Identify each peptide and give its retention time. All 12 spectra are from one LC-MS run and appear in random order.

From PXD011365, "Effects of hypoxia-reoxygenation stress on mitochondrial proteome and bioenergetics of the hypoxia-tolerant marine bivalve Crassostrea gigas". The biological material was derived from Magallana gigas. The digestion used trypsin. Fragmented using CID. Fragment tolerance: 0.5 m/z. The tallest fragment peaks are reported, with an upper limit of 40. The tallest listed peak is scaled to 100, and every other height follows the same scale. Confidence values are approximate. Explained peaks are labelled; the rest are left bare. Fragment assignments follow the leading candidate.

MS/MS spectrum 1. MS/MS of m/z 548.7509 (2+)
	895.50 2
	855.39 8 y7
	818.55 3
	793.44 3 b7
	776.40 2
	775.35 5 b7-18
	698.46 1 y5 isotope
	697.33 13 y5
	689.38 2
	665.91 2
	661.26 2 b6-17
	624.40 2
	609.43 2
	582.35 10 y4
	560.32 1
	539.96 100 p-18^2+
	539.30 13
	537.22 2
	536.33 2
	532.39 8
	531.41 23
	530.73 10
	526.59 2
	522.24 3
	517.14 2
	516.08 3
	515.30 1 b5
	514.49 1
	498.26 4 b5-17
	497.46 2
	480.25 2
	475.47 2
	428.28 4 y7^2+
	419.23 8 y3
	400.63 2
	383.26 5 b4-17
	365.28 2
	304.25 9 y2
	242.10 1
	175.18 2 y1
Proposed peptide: QIGTDYDER
Conf.: 99%
Elution time: 21.9 minutes

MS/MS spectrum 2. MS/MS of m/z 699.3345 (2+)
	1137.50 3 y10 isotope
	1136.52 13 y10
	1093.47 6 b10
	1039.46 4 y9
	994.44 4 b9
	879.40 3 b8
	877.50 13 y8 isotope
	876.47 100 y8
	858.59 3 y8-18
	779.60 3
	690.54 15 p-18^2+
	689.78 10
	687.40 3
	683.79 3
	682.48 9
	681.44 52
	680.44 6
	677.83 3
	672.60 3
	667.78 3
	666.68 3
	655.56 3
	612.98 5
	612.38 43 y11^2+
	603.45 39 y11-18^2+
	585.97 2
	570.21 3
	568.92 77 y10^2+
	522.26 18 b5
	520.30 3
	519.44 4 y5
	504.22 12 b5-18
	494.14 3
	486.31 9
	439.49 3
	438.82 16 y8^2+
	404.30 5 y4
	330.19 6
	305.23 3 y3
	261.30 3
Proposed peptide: SSSPYPPYDVGTK
Conf.: 99%
Elution time: 37.6 minutes

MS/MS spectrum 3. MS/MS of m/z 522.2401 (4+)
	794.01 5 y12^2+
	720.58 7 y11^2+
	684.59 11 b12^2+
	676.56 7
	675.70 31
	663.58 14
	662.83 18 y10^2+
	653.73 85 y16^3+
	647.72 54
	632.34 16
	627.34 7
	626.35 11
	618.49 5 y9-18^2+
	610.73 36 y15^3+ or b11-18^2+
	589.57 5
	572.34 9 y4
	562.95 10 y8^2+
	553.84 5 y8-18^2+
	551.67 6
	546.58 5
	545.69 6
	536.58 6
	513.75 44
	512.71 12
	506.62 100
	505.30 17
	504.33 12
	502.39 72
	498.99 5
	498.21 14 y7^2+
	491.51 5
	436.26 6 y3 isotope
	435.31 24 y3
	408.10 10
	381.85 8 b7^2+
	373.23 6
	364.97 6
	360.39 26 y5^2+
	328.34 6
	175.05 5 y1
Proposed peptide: KEGGKFDAEEFEM[Oxidation]HPYR
Conf.: 99%
Elution time: 37.3 minutes

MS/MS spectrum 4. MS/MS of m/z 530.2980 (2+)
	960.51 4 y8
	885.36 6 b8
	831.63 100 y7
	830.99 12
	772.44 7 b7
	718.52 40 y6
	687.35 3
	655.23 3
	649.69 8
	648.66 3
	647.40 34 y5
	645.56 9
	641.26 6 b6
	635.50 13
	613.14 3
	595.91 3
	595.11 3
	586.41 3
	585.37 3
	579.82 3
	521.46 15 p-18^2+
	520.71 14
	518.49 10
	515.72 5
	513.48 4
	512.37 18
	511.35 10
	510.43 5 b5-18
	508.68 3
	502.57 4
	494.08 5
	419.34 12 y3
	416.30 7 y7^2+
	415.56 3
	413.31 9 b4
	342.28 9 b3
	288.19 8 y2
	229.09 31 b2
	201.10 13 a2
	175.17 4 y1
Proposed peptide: VELADIMLR
Conf.: 99%
Elution time: 66.1 minutes

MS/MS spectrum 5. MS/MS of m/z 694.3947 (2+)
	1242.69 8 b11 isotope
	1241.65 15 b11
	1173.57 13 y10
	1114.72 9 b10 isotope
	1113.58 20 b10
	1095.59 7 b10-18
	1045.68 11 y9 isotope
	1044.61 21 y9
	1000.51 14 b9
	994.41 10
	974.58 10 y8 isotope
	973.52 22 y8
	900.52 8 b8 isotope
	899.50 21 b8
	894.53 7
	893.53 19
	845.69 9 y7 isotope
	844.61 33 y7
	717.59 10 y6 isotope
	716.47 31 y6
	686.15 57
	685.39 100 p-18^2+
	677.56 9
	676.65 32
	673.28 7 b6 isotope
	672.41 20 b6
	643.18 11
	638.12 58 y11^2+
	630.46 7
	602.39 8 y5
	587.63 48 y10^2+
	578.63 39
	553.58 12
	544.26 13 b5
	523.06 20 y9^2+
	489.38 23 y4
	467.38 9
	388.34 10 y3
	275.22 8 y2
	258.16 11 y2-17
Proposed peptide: ITEAEKNITLQK
Conf.: 99%
Elution time: 26.4 minutes

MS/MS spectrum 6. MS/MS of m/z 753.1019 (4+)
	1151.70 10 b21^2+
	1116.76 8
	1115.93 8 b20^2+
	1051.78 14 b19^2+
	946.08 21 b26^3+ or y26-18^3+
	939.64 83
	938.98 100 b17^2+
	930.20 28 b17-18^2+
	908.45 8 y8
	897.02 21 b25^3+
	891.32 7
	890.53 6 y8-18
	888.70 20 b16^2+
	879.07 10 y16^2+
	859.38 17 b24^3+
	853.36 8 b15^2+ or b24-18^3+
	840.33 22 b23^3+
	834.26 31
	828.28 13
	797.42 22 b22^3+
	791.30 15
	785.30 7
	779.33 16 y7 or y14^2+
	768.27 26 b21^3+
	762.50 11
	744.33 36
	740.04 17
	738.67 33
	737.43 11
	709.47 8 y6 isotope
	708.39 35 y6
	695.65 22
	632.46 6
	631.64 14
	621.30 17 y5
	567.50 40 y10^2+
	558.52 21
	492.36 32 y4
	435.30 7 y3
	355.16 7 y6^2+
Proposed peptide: RLDLPEGNDGWQAHDATPQEASEGIM[Oxidation]R
Conf.: 99%
Elution time: 49.1 minutes

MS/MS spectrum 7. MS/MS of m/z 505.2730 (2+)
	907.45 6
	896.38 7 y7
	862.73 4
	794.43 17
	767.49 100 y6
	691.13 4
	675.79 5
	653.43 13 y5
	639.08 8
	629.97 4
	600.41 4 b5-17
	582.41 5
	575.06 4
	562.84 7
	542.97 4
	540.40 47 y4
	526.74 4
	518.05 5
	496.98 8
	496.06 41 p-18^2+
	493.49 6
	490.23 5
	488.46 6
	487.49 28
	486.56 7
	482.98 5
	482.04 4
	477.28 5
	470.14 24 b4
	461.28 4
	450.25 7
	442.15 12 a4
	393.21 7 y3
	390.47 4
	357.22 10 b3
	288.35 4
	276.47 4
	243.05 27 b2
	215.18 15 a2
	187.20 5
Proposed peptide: LENIFM[Oxidation]VK
Conf.: 99%
Elution time: 51.5 minutes

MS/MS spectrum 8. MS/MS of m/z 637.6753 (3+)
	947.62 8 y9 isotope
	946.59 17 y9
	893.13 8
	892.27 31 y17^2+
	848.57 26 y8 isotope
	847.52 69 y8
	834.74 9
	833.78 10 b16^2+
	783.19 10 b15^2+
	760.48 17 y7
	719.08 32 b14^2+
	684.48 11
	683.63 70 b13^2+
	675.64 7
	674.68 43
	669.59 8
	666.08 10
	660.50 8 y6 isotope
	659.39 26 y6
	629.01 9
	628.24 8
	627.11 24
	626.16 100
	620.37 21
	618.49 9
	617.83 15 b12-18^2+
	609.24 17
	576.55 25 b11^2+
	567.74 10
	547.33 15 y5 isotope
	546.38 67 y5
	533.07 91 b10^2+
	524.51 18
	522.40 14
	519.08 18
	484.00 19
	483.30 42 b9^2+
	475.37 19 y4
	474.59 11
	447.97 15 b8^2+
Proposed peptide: KDSQAIHNAVSTIAQTAR
Conf.: 99%
Elution time: 41.1 minutes

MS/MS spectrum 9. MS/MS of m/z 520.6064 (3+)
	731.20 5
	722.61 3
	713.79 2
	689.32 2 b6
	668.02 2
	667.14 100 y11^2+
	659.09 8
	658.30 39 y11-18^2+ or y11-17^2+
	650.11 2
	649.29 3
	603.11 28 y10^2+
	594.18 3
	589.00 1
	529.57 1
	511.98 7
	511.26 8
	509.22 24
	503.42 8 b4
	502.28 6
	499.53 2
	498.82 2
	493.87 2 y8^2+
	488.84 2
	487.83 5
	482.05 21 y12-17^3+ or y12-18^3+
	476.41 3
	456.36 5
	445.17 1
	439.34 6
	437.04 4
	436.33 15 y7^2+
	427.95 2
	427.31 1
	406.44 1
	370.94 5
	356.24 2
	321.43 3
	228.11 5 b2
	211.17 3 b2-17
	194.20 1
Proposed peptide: VQQFADTEGRRPR
Conf.: 99%
Elution time: 7.9 minutes

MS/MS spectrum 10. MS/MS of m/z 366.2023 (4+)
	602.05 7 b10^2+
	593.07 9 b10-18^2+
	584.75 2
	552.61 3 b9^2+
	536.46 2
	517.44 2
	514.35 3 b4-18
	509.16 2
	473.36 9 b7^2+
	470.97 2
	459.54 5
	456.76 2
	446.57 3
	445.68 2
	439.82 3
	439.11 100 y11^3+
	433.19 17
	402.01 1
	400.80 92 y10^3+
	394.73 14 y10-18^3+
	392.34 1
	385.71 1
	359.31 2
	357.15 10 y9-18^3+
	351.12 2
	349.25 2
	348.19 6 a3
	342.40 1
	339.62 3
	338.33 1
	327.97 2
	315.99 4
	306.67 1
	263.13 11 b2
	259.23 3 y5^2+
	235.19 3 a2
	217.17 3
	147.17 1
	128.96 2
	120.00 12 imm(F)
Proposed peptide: FDIREFHASVLK
Conf.: 99%
Elution time: 55.8 minutes

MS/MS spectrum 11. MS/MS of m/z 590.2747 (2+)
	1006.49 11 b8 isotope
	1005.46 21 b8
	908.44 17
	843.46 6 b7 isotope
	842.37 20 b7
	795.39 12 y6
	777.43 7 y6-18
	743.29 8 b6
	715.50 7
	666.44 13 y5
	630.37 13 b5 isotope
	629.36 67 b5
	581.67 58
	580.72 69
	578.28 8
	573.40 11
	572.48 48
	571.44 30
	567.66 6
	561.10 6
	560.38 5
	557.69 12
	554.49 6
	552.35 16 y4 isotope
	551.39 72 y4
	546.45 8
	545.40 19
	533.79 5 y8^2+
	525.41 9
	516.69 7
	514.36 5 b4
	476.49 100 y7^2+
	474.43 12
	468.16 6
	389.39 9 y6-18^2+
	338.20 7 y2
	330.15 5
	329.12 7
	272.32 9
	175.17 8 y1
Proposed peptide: [Acetyl]-ADREDNVYR
Conf.: 99%
Elution time: 20.3 minutes

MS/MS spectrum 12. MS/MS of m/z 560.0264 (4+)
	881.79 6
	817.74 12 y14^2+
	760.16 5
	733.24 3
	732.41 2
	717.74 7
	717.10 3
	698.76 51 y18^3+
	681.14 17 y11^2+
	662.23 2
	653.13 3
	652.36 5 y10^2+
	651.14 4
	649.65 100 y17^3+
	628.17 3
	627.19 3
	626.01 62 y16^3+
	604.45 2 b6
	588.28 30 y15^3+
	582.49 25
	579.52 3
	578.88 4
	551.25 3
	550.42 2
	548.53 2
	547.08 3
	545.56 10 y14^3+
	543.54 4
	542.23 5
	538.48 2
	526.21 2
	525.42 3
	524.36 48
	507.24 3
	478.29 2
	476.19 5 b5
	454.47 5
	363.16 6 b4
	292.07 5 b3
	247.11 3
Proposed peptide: SGFALQDSAGFAERVEHM[Oxidation]LR
Conf.: 99%
Elution time: 66.5 minutes